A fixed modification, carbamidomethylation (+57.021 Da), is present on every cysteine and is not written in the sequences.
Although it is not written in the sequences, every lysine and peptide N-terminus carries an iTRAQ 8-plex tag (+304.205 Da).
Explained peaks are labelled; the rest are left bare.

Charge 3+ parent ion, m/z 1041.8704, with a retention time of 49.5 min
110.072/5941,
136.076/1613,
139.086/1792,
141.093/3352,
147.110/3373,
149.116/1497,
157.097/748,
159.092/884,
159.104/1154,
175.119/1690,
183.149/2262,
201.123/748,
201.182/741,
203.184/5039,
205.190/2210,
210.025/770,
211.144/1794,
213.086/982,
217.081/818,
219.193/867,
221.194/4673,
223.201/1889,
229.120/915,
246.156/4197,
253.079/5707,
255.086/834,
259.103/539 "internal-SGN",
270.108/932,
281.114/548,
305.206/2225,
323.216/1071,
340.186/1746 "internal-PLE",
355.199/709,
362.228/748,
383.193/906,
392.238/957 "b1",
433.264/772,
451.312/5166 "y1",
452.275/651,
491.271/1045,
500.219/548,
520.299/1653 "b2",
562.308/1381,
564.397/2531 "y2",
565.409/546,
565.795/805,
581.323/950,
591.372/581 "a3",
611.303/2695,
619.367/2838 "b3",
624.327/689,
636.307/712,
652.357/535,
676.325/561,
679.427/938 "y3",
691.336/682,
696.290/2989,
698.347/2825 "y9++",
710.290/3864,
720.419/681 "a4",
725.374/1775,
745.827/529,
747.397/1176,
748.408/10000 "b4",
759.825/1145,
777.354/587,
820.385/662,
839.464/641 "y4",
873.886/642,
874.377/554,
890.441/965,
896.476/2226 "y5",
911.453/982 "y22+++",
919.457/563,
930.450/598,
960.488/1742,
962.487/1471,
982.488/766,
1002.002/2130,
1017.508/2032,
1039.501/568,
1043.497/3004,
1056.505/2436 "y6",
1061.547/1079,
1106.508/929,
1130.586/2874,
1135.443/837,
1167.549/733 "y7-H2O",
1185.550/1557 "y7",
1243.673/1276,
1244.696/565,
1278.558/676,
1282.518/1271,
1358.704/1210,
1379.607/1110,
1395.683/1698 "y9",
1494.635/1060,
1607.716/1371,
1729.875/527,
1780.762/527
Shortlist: {"SQVEPNGIIDLSGNPLECGCDLK": 0.99}
Modified residues: only the fixed ones
Monoisotopic mass: 3122.5838 Da
Precursor mass error: +1.8 ppm
Explained intensity: 25%
Backbone bonds with an ion: 12 of 22
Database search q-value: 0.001
Organism: Penaeus vannamei
Cleavage: one end was not made by the enzyme
Order not fixed by the main ion series: P5-N14, P15-L16

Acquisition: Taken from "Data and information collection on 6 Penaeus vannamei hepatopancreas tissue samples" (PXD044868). The sample was prepared from Penaeus vannamei. Recorded for this sample: material: hepatopancreas; treatment: white spot syndrome virus infection; time: 12 h post infection. Proteins were subjected to digestion with trypsin. The instrument used was Q Exactive HF.